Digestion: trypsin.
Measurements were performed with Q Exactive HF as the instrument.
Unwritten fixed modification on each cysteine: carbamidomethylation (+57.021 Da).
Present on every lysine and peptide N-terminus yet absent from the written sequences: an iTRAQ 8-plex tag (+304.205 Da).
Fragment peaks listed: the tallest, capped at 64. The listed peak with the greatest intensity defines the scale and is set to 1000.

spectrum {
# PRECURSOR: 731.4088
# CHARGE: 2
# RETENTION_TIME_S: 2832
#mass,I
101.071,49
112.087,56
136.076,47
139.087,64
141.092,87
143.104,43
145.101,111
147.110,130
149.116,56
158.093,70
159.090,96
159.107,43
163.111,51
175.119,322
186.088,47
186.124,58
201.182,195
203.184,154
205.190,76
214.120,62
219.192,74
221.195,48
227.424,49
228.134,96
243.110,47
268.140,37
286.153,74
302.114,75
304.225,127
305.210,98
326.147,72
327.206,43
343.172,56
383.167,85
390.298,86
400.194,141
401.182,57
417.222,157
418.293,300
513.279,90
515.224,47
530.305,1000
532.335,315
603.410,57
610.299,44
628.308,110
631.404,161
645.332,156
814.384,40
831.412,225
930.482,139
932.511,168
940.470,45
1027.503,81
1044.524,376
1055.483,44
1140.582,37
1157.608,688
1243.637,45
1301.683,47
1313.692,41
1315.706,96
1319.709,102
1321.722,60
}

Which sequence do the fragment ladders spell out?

The precursor appears at m/z 731.4088 with charge 2+; its neutral mass is 1460.803 Da.

Reading the y ions from the C-terminus, with water plus a proton (19.018) as the start:
y1 175.119: +156.101 = R
y? 417.222: +242.103 = possibly N + Q
y? 530.305: +113.083 = L/I
y? 645.332: +115.027 = D
y? 831.412: +186.080 = W
y? 930.482: +99.070 = V
y? 1044.524: +114.042 = N
Subtract the last y ion from the whole peptide (MH+): 417.29 = L/I with the terminal +304.21

Start at 1.007 (a proton) and follow the b series from the N-terminus:
b1 418.293: +417.286 = L/I with the terminal +304.21
b2 532.335: +114.042 = N
b3 631.404: +99.069 = V
b5 932.511: +301.107 = possibly D + W

Sequence with mass gaps: LNVWDL<242.103>R. I and L are not distinguished.

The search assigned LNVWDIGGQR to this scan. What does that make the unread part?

GGQ weighs 242.102, for the gap of 242.103.
Total: 1460.804 Da calculated, 1460.803 Da from the precursor.

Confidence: firm
Fragment assignments: Imm-Q (101.071); Imm-R-NH3 (112.087); y1-NH3 (158.093); Imm-W (159.090); y1 (175.119); GQ internal (186.088); NV-CO internal (186.124); NV internal (214.120); IGG internal (228.134); GGQ internal (243.110); y2-NH3 (286.153); WD internal (302.114); y3-NH3 (343.172); a1 (390.298); y4-NH3 (400.194); VWD internal (401.182); y4 (417.222); b1 (418.293); y5-NH3 (513.279); NVWD internal (515.224); y5 (530.305); b2 (532.335); a3 (603.410); y6-NH3 (628.308); b3 (631.404); y6 (645.332); y7-NH3 (814.384); y7 (831.412); y8 (930.482); b5 (932.511); y9-NH3 (1027.503); y9 (1044.524)